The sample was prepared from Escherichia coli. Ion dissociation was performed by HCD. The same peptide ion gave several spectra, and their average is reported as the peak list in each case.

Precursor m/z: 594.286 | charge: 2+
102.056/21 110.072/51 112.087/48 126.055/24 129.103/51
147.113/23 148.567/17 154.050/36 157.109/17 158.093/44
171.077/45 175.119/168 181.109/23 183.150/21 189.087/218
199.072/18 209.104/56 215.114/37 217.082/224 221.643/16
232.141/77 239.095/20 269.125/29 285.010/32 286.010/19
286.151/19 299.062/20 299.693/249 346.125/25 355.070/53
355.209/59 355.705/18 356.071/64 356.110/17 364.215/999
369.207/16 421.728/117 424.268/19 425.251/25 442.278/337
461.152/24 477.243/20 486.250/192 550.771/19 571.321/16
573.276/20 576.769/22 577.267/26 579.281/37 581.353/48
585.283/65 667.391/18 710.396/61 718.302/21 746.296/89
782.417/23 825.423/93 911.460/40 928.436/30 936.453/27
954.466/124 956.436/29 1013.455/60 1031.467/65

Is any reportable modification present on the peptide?
No reportable modification.

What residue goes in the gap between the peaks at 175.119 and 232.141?
The spacing comes out at 57.022. That corresponds to glycine (G), residue mass 57.021.

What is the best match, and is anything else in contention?
SEEDERPIGR, probability 0.99

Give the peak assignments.
102.056,imm. E
112.087,imm. R-NH3
157.109,y1-H2O
158.093,y1-NH3
175.119,y1
189.087,a2
199.072,b2-H2O
215.114,y2-NH3
217.082,b2
232.141,y2
286.151,internal-ER
299.693,y5++
346.125,b3
355.209,y6-H2O++
355.705,y6-NH3++
364.215,y6++
421.728,y7++
424.268,y4-H2O
425.251,y4-NH3
442.278,y4
461.152,b4
477.243,y8-H2O++
486.250,y8++
550.771,y9++
581.353,y5-NH3
585.283,prec-H2O++
710.396,y6-NH3
718.302,a6
746.296,b6
825.423,y7-NH3
928.436,a8
954.466,y8-NH3
956.436,b8
1013.455,b9

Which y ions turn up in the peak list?
y1, y2, y4, y5, y6, y7, y8 and y9.

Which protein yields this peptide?
DNA-directed RNA polymerase subunit alpha (rpoA, P0A7Z4), residues 161 to 170.

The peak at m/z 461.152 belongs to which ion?
The m/z 461.152 peak is b4, meaning the first 4 residues (SEED), charge 1+.